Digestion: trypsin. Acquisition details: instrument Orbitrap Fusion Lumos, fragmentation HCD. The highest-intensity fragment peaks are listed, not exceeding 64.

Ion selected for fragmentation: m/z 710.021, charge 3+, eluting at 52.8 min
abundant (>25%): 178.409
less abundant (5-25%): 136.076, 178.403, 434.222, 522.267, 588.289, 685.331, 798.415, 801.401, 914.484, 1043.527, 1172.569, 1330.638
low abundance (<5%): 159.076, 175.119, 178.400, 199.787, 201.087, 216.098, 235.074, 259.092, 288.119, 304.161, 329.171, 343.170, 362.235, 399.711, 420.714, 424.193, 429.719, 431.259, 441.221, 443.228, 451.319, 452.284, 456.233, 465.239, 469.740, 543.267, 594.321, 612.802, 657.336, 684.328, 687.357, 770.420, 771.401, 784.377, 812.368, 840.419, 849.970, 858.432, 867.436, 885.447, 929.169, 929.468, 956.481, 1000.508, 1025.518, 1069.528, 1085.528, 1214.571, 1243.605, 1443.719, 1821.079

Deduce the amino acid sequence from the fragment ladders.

The precursor's neutral mass is 2127.041 Da, given m/z 710.021 and charge 3+.

In the y series, reading runs from the C-terminus and begins at water plus a proton (19.018):
y1 175.119: +156.101 = R
y2 304.161: +129.042 = E
y3 441.221: +137.060 = H
y4 588.289: +147.068 = F
y5 687.357: +99.068 = V
y6 801.401: +114.044 = N
y7 914.484: +113.083 = L/I
y8 1043.527: +129.043 = E
y9 1172.569: +129.042 = E
y10 1243.605: +71.036 = A
y11 1330.638: +87.033 = S
y12 1443.719: +113.081 = L/I
Remaining mass between the last y ion and MH+: 684.33 = a gap, left open

b series, N-terminal end first, starting from the mass of a proton (1.007):
b1 362.235: +361.228 = G with the terminal +304.21
b2 522.267: +160.032 = C(+57.02)
b3 685.331: +163.064 = Y
b4 798.415: +113.084 = L/I
b5 885.447: +87.032 = S
b6 956.481: +71.034 = A
b7 1085.528: +129.047 = E
b8 1214.571: +129.043 = E

Matched to (tmtpro)-GC(cam)YLSAEELNVFHER, 2127.038 Da calc. The masses do not tell L from I, so that choice is not read from the ladders.

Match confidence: confident
Assignments: {"136.076": "imm. Y", "159.076": "int. SA", "175.119": "y1", "201.087": "int. AE", "259.092": "int. EE", "288.119": "int. SAE", "304.161": "y2", "362.235": "b1", "424.193": "y3-NH3", "441.221": "y3", "522.267": "b2", "588.289": "y4", "657.336": "a3", "685.331": "b3", "687.357": "y5", "770.420": "a4", "784.377": "y6-NH3", "798.415": "b4", "801.401": "y6", "867.436": "b5-H2O", "885.447": "b5", "914.484": "y7", "956.481": "b6", "1025.518": "y8-H2O", "1043.527": "y8", "1085.528": "b7", "1172.569": "y9", "1214.571": "b8", "1243.605": "y10", "1330.638": "y11", "1443.719": "y12"}